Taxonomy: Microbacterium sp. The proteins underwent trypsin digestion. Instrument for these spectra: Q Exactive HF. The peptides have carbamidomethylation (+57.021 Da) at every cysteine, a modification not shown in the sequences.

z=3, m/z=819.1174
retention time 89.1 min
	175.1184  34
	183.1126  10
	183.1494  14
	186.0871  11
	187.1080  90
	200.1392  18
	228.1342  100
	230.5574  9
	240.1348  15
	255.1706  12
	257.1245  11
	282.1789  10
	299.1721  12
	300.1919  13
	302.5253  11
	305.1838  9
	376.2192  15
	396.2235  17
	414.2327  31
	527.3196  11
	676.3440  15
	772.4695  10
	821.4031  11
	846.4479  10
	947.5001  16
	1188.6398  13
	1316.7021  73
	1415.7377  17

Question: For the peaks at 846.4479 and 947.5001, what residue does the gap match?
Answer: The residue mass of threonine (T) is 101.0477, which matches the gap of 101.0522.

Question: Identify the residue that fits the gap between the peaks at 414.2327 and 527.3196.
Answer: For a gap of 113.0869, the match is leucine or isoleucine (L/I), with residue mass 113.0841.

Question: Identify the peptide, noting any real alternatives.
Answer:
- SVINIASVAGQVGALQTGIHYAASK (confidence 99%)

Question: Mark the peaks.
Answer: 186.09 = int(GQ), 187.11 = b2, 200.14 = int(IN-CO), 228.13 = int(IN), 257.12 = int(AGQ), 282.18 = b3-H2O, 299.17 = int(NIA), 300.19 = b3, 305.18 = y3, 376.22 = y4, 396.22 = b4-H2O, 414.23 = b4, 527.32 = b5, 676.34 = y6, 846.45 = y8, 947.50 = y9, 1188.64 = y11, 1316.70 = y13

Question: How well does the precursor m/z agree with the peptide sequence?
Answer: The deviation from the calculated m/z of 819.1150 is +3.0 ppm.

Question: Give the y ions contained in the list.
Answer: y3, y4, y6, y8, y9, y11 and y13.

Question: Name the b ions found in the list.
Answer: b2, b3, b4 and b5.

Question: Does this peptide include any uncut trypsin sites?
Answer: It has none.